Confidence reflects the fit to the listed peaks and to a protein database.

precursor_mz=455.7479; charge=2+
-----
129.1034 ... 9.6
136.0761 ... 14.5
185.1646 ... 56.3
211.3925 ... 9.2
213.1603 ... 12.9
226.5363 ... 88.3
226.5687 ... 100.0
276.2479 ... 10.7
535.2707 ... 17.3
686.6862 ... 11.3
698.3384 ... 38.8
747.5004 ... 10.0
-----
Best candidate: VIYTDTAK, very likely, 90%
Calculated monoisotopic mass: 909.4807 Da
Bonds covered: 2 of 7
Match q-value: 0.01
From protein: Formate--tetrahydrofolate ligase (fhs, A0A1M7TD62)
Residues: 457-464
Taxon: Fervidobacterium gondwanense
Observed mass: 909.481 Da
Fragment assignments:
ion	m/z
a2	185.1646
y6	698.3384
y5	535.2707
imm(Y)	136.0761
b2	213.1603
y1-18	129.1034

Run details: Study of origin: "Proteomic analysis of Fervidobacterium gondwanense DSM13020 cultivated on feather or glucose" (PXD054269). Organism of origin: Fervidobacterium gondwanense DSM 13020. Recorded for this sample: strain: DSM 13020; genome: CP126501. Peptides were produced with trypsin as the protease. The mass spectrometer used for acquisition was Orbitrap Exploris 480.